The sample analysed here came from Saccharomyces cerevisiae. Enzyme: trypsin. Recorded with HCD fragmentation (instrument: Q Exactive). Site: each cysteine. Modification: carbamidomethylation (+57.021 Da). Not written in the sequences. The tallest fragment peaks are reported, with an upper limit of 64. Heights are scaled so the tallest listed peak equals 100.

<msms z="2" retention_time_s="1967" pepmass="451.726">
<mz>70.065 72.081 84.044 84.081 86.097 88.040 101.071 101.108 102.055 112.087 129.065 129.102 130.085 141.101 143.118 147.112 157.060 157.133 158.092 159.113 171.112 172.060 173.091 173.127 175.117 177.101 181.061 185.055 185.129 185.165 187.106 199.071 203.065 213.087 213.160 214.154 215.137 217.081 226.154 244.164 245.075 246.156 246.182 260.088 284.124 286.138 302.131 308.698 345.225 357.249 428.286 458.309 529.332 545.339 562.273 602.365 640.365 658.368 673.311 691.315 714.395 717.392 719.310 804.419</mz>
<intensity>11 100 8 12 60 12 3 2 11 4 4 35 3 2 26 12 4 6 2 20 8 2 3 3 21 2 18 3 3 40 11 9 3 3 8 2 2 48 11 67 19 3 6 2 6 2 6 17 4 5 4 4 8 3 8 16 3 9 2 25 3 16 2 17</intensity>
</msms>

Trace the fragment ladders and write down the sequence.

The precursor is at m/z 451.726, its charge is 2+, and its neutral mass is 901.437 Da.

Stepping through the y ions from the C-terminus, beginning from water plus a proton (19.018):
y1 147.112: +128.094 = K
y2 244.164: +97.052 = P
y3 357.249: +113.085 = L/I
y4 428.286: +71.037 = A
y5 529.332: +101.046 = T
y6 658.368: +129.036 = E
Step from the last y ion to MH+: 244.08 = a gap that may be D + E, or M(+15.99) + P (this step gives no order)

Putting the steps together: [244.08]ETALPK. This is not a full sequence. I and L are not distinguished.

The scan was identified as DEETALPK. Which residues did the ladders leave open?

DE accounts for the 244.08 gap (calc. 244.070).
Total: 901.439 Da calculated, 901.437 Da from the precursor.

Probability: 0.99
Peaks accounted for: y2 = 244.164; imm L/I = 86.097; a2 = 217.081; y1-H2O = 129.102; b2 = 245.075; a1 = 88.040; imm K-NH3 = 84.081; y1 = 147.112; y2-H2O = 226.154; imm P = 70.065; imm E = 102.055; y6 = 658.368; imm E-H2O = 84.044; y5 = 529.332; internal ETA = 302.131; internal ETA-H2O = 284.124; y3 = 357.249; y4 = 428.286; y1-NH3 = 130.085; y6-H2O = 640.365; imm K = 101.108